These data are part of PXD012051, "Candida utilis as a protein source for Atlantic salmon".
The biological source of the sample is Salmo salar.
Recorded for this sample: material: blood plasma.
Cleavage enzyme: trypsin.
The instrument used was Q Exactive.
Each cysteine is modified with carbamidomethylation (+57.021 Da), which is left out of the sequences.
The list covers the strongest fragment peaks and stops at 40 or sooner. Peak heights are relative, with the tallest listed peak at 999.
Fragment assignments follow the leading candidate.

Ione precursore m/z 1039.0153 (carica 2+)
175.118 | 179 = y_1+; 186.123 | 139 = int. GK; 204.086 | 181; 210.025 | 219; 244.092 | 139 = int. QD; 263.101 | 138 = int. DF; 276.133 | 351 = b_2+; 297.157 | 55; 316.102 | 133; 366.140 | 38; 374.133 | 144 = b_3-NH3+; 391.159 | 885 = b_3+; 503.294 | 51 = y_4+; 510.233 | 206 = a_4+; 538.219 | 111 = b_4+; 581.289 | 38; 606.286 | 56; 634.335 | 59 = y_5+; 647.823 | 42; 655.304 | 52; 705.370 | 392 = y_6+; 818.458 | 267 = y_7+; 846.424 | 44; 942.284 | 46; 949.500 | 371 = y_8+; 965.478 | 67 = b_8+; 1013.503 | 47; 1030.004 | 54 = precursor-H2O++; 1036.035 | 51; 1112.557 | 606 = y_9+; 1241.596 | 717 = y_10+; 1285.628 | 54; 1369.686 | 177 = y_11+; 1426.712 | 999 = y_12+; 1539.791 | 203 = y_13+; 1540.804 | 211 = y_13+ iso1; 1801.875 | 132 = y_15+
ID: FQDFLGKEYMIAMQSLR
Confidence in the match: very strong, 99%
Modifications: none
Formula: C94H145N23O26S2
Calculated mass: 2076.0173 Da
Precursor error: -0.6 ppm
Share of listed intensity explained: 86%
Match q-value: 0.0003
Source protein: Serotransferrin (LOC106599563, A0A1S3R1U4)
Protein positions: 653-669
Organism: Salmo salar
Neutral mass: 2076.016 Da
Order not shown by the fragments: F1-Q2, Q14-L16